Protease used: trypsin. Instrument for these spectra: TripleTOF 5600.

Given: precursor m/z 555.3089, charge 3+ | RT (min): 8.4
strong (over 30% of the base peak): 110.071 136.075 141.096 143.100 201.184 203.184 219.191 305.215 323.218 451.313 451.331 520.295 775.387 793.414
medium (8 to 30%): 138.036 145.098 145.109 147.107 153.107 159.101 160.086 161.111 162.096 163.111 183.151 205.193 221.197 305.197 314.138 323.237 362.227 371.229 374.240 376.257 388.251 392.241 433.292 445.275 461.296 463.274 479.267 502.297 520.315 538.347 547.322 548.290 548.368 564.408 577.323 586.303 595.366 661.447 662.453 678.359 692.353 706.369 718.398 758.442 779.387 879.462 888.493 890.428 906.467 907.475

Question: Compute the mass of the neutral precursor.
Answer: Take the m/z, subtract 1.00728, multiply what remains by 3, and you get 1662.905 Da.

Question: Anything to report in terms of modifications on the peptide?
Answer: Yes. Present: an iTRAQ 8-plex tag on the N-terminus and an iTRAQ 8-plex tag on K11.

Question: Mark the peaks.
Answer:
y1 451.313
y2 538.347
y3 595.366
y4 758.442
b1 362.227
b2 463.274
b3 520.295
b4 577.323
b5 706.369
b6 793.414
b7 906.467
b2-H2O 445.275
b3-H2O 502.297
b6-H2O 775.387
immonium Y 136.075

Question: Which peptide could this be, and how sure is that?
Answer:
1. [iTRAQ8plex]-GTGGESIYGSK[iTRAQ8plex] (99%)

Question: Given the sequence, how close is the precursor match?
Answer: The mass error is +0.6 ppm, as the calculated m/z is 555.3086.

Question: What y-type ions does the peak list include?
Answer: y1, y2, y3 and y4.

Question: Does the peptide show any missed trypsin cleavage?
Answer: The peptide contains none.